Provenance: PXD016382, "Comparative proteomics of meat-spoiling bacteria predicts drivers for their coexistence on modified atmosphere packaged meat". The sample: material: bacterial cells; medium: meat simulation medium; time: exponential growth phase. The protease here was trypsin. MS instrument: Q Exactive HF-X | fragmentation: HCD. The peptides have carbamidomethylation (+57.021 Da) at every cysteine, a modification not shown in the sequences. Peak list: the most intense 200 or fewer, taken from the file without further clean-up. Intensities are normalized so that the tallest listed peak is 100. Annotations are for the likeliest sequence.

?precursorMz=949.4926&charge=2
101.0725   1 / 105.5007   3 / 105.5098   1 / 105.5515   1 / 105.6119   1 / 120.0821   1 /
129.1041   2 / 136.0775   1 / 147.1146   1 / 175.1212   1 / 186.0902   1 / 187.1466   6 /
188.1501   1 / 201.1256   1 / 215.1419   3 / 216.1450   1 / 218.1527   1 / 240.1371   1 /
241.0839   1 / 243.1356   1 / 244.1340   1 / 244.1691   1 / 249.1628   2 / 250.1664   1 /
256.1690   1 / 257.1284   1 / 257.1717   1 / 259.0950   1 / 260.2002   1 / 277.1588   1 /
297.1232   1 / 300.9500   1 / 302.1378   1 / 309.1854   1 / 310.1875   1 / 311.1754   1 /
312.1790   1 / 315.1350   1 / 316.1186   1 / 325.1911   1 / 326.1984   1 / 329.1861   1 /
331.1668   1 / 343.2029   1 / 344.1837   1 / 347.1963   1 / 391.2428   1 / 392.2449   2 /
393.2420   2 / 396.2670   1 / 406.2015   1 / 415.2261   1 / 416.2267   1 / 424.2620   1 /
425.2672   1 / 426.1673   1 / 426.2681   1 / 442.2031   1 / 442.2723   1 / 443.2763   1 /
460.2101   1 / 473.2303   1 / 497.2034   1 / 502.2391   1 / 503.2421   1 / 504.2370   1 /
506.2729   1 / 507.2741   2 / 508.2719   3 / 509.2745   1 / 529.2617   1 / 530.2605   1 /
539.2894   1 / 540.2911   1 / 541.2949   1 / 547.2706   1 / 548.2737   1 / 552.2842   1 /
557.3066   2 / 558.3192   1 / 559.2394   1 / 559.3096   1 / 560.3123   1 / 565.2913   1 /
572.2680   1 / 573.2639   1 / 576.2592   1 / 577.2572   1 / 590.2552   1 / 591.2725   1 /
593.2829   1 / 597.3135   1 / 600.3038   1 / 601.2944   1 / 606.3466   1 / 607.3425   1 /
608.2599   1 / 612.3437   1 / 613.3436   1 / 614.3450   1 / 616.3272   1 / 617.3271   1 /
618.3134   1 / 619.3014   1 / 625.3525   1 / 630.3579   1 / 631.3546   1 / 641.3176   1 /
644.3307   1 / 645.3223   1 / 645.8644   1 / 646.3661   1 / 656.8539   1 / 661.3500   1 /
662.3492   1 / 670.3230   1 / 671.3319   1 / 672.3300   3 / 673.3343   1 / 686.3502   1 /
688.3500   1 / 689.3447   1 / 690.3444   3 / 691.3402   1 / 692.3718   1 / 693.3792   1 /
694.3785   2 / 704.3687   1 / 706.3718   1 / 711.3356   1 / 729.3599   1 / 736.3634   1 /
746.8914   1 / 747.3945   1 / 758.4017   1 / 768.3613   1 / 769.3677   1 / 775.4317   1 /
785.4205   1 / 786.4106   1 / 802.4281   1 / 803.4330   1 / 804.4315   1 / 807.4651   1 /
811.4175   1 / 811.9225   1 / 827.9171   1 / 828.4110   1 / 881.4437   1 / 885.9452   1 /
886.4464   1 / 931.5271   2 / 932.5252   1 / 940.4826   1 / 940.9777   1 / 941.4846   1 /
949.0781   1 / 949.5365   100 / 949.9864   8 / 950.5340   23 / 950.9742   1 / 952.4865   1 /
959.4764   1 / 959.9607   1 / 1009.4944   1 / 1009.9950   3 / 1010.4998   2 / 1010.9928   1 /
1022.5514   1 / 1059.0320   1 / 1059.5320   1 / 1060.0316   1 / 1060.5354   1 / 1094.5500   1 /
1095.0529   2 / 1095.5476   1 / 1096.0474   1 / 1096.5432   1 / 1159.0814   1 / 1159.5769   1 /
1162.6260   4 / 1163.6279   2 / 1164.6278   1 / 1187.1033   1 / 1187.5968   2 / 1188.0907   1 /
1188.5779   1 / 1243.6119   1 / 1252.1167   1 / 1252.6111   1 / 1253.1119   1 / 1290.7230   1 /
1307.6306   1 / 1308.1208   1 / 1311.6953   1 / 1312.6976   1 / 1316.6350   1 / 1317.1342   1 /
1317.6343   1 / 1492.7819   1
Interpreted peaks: 136.0775: imm. Y, 175.1212: y_1, 249.1628: a_2, 250.1664: a_2 M+1, 277.1588: b_2, 406.2015: b_3, 552.2842: y_4, 557.3066: b_10-NH3^2, 590.2552: b_5-H2O, 608.2599: b_5, 645.8644: y_11^2, 646.3661: y_11^2 M+1, 694.3785: y_12-H2O^2, 736.3634: b_6, 746.8914: y_13^2, 747.3945: y_13^2 M+1, 768.3613: y_6, 769.3677: y_6 M+1, 811.4175: y_14^2, 811.9225: y_14^2 M+1, 881.4437: y_7, 940.4826: p-H2O^2, 940.9777: p-H2O^2 M+1, 941.4846: p-H2O^2 M+2, 952.4865: y_8, 1162.6260: y_10, 1163.6279: y_10 M+1, 1164.6278: y_10 M+2, 1290.7230: y_11, 1492.7819: y_13
Best hit: YIESDKPLAISEYVDR
Estimated confidence: 0.90
PTMs: none | Formula: C85H132N20O29 | Calculated monoisotopic mass: 1896.9469 Da | Error: +12.5 ppm | Share of listed intensity explained: 8% | Cleavages seen: 9 of 15 | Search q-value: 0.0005 | Neutral mass: 1896.971 Da
Probably co-isolated: TLEEGQAVTFDVEDGNRGPQAANVEKA (3+, m/z 949.14): 215.1419: b_2, 218.1527: y_2, 344.1837: b_3, 347.1963: y_3, 473.2303: b_4, 560.3123: y_5, 1311.6953: y_13